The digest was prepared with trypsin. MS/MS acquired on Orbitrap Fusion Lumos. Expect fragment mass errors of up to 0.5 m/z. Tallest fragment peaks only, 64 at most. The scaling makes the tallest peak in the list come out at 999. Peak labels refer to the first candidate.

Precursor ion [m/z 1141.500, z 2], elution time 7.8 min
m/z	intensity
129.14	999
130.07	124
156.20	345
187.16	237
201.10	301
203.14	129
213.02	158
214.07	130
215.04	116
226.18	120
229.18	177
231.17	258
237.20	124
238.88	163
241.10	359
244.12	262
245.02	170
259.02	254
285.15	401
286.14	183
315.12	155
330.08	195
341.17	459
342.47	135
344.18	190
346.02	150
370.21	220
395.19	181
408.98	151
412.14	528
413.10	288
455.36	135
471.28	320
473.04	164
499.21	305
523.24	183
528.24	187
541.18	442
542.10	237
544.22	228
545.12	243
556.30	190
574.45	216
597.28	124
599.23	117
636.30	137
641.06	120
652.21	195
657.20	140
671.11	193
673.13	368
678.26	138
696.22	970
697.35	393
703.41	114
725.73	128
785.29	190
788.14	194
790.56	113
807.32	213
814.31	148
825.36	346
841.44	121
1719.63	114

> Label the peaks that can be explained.
156.20 (y1 +H), 285.15 (y2 +E), 528.24 (y4 +DK), 599.23 (y5 +A), 696.22 (y6 +P), 825.36 (y7 +E), 187.16 (b2 +AD), 544.22 (b5 +VEE), 673.13 (b6 +E), 395.19 (y3-H2O), 678.26 (y6-H2O), 807.32 (y7-H2O), 697.35 (y6 iso1)

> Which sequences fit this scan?
* ADVEEEEIGGEAEVEPADKEH	99%

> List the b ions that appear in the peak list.
b2, b5 and b6.

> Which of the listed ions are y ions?
y1, y2, y4, y5, y6 and y7.

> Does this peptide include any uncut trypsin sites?
1, C-terminal to K19.